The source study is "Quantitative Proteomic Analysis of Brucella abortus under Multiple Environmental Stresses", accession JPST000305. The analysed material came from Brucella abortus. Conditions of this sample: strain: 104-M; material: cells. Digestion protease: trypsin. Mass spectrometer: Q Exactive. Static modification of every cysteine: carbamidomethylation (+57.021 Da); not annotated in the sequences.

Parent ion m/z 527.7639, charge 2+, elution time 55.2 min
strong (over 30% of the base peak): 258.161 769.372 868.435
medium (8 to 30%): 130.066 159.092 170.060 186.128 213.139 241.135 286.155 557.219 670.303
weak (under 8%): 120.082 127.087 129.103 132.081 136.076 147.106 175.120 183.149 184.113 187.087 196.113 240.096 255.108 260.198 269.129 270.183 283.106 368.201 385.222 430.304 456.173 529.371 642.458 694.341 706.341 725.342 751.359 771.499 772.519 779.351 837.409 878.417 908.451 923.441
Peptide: WVVLTSEAAG and a sodium ion in place of a proton (+21.982 Da), position not fixed by the fragments
Assignment confidence: good
Protein: Small ribosomal subunit protein uS17 (rpsQ, Q57CR7)
Residues: 71-80
Species: Brucella abortus
Observed mass: 1053.513 Da
Peak assignments: y5 (456.17), y6 (557.22), y7 (670.30), y8 (769.37), y9 (868.44), b2 (286.16), b3 (385.22), b7 (837.41), b8 (908.45), y8-H2O (751.36), a2 (258.16), immonium W (159.09)